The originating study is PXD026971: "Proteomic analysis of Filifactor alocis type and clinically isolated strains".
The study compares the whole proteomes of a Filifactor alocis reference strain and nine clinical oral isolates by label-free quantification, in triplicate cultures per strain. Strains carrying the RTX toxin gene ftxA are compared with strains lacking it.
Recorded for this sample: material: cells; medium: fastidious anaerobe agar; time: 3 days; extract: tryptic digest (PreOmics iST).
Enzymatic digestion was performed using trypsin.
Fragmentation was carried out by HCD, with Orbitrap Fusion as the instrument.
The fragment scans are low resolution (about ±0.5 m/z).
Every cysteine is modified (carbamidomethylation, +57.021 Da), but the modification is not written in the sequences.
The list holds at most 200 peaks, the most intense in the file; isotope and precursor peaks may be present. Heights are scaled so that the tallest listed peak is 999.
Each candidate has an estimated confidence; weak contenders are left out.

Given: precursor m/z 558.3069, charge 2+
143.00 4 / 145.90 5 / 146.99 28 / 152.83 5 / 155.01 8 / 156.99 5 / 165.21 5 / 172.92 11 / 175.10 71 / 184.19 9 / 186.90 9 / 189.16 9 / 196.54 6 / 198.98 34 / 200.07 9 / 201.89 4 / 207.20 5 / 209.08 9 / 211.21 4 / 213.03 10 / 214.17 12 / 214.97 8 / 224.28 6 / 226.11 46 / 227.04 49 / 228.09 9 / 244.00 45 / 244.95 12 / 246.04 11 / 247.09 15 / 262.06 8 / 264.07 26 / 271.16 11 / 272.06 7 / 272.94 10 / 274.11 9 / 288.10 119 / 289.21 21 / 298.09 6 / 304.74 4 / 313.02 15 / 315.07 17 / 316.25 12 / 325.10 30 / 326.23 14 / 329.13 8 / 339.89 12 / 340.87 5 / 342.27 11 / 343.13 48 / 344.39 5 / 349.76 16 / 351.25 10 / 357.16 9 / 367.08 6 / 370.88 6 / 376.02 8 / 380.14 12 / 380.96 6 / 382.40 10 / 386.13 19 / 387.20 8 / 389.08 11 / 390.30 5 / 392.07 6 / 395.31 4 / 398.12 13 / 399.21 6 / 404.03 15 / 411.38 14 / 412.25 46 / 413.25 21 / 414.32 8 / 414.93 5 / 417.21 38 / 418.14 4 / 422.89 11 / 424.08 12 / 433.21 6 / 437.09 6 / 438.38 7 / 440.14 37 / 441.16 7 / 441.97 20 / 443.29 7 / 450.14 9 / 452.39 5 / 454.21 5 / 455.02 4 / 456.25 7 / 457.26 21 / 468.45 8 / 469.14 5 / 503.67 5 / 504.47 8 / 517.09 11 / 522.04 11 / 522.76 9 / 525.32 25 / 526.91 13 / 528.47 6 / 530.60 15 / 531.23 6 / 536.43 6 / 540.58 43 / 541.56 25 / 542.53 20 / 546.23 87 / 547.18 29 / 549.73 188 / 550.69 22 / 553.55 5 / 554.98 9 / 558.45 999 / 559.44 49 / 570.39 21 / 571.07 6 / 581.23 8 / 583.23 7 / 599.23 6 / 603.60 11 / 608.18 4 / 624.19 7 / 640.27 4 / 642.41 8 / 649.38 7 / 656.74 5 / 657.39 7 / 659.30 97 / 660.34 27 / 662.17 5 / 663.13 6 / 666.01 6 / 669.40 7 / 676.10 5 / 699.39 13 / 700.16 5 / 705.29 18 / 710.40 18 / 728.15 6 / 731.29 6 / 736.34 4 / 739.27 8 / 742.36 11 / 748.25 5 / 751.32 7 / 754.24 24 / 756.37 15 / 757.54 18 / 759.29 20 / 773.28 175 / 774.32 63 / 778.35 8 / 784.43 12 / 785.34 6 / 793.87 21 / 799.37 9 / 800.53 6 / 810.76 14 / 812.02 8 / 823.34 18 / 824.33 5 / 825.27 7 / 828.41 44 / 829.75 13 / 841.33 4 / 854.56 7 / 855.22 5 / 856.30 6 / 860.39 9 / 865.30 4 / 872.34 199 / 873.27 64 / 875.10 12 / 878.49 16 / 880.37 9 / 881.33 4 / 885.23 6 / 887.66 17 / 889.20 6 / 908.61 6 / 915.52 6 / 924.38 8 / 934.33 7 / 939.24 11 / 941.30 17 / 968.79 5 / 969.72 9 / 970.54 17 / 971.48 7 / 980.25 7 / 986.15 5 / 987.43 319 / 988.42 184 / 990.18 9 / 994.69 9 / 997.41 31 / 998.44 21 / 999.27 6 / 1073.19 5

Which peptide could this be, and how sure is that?
KDVNLEELR
ID confidence: very high

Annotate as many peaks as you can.
* 175.10 = y1
* 288.10 = y2
* 417.21 = y3
* 546.23 = y4
* 659.30 = y5
* 773.28 = y6
* 872.34 = y7
* 987.43 = y8
* 244.00 = b2
* 343.13 = b3
* 457.26 = b4
* 699.39 = b6
* 828.41 = b7
* 756.37 = y6-NH3
* 226.11 = b2-H2O
* 227.04 = b2-NH3
* 325.10 = b3-H2O
* 440.14 = b4-NH3
* 924.38 = b8-NH3
* 418.14 = y3 isotope
* 441.16 = b4-NH3 isotope
* 547.18 = y4 isotope
* 660.34 = y5 isotope
* 774.32 = y6 isotope
* 873.27 = y7 isotope
* 988.42 = y8 isotope

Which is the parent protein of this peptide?
Uncharacterized protein (HMPREF0389_01316, D6GT78), residues 15 to 23.